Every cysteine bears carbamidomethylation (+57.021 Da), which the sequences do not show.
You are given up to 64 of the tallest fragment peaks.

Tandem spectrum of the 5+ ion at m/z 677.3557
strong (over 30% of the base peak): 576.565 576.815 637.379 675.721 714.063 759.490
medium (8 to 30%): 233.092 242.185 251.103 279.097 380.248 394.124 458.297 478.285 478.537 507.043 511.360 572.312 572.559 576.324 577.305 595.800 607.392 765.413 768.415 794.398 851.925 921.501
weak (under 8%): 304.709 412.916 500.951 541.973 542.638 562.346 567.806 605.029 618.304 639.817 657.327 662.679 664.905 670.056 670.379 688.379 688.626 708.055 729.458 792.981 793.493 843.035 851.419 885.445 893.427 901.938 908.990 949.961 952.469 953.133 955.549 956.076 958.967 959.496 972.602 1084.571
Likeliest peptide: LKGIVPLAKVDCTANTNTCNKYGVSGYPTLK
Confidence: 90%
Formula: C148H244N40O46S2
Backbone bonds with an ion: 11 of 30
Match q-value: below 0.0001
Observed mass: 3381.742 Da
Fragment assignments: 242.185 (b2), 304.709 (b6^2), 458.297 (y4), 511.360 (b5), 765.413 (y7), 794.398 (y14^2), 851.419 (y15^2), 851.925 (y15^2 M+1), 893.427 (y16-NH3^2), 901.938 (y16^2), 921.501 (y9), 949.961 (y17-H2O^2), 958.967 (y17^2), 1084.571 (y10)

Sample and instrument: The study's record names Homo sapiens and Mus musculus. Proteins were proteolysed with trypsin. The experiment used Q Exactive as its mass spectrometer.